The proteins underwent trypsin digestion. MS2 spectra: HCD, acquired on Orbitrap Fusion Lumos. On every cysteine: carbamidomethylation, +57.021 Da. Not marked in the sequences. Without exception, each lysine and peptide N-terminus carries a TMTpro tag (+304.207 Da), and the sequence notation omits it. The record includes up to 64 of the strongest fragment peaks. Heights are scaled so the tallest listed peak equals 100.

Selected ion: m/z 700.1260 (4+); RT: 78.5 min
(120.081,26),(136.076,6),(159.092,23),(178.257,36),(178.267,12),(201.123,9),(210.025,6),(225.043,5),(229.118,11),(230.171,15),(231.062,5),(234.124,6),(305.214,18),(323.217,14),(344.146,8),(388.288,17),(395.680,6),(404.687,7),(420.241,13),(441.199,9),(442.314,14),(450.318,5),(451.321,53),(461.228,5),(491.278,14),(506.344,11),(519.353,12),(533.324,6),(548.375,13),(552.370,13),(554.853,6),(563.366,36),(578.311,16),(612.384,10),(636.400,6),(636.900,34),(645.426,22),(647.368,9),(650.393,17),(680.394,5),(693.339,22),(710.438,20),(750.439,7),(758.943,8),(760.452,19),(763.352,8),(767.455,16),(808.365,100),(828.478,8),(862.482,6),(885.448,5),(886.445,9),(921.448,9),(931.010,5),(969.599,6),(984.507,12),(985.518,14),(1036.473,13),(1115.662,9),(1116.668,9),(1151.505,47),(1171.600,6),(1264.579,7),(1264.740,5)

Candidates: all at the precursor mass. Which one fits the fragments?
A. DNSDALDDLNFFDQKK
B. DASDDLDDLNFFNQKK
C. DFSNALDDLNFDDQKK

B = DASDDLDDLNFFNQKK. b and y ions matched: 4 for A, 16 for B and 4 for C.

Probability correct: 99%
Annotation:
y1 451.32
y2 2+ 442.31
y3 2+ 506.34
y4 2+ 563.37
y5 2+ 636.90
y6 2+ 710.44
y7 2+ 767.46
b1 420.24
b2 491.28
b3 578.31
b4 693.34
b5 808.37
b6 921.45
b7 1036.47
b8 1151.51
b9 1264.58
y4-NH3 2+ 554.85
y7-NH3 2+ 758.94
internal DL-CO 201.12
internal DL 229.12
internal DD 231.06
internal DDL 344.15
immonium F 120.08
tag ion 305.21